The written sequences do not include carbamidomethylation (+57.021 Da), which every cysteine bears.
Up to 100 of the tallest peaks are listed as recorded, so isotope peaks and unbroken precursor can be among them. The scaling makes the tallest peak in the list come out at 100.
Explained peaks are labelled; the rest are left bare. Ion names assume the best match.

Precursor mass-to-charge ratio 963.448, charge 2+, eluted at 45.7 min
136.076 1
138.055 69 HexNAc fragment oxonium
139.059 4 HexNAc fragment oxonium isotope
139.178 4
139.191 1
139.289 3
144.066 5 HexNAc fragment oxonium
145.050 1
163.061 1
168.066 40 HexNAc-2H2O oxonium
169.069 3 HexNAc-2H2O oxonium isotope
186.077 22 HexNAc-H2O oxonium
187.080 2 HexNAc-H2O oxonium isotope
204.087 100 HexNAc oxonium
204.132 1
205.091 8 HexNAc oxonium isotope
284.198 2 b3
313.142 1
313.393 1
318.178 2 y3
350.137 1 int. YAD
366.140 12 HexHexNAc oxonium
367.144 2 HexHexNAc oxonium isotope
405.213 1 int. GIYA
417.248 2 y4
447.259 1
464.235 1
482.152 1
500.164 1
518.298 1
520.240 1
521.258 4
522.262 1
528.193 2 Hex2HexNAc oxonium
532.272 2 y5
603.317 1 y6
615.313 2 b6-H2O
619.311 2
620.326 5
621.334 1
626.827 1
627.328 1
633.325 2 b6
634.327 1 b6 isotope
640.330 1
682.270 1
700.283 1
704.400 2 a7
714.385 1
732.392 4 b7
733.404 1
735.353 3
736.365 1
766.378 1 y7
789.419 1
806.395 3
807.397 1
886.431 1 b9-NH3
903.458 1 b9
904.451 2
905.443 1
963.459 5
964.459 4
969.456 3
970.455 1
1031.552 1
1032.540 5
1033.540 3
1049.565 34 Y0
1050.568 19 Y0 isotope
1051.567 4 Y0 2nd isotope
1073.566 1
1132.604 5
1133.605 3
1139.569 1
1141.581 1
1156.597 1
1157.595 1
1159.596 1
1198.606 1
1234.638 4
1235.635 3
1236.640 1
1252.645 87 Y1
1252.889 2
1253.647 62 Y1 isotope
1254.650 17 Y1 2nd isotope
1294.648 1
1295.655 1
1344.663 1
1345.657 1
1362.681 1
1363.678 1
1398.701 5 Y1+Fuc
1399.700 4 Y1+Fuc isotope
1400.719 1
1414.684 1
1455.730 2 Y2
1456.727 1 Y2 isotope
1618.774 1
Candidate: LGIYADVGN(+876.32)K
Posterior probability: 90%
Elemental formula: C81H132N14O39
Calculated mass: 1924.8776 Da
Matched intensity: 83%
Backbone bonds with an ion: 6 of 9
Measured neutral mass: 1924.881 Da

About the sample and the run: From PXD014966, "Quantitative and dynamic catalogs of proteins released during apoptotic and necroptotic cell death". Biological source: Homo sapiens. Conditions of this sample: time: 7 h; method: label-free. Peptides were generated by digestion with trypsin. Fragmentation was done with HCD.